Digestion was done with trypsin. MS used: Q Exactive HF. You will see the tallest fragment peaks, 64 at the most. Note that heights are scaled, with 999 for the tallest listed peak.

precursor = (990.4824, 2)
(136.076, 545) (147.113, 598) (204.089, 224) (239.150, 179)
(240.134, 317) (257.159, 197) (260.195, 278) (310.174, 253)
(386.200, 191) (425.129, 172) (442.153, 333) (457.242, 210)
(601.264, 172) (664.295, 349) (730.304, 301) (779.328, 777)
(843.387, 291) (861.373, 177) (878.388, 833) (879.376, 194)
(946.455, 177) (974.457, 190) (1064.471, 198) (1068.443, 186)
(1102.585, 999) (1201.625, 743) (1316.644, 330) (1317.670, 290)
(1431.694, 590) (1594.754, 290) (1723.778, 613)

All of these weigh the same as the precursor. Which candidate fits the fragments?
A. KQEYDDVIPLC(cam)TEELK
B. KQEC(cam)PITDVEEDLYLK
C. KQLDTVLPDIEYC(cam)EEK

Option A. The b and y ions that match come to 12 for A, 6 for B and 3 for C.

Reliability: secure, 98%
Fragment assignments: 136.076 (imm Y); 147.113 (y1); 239.150 (b2-H2O); 240.134 (b2-NH3); 257.159 (b2); 260.195 (y2); 386.200 (b3); 601.264 (int. PLC(cam)TE); 664.295 (b5); 730.304 (int. PLC(cam)TEE); 779.328 (b6); 861.373 (b7-NH3); 878.388 (b7); 974.457 (b8-NH3); 1102.585 (y9); 1201.625 (b10); 1431.694 (y12); 1594.754 (y13); 1723.778 (y14)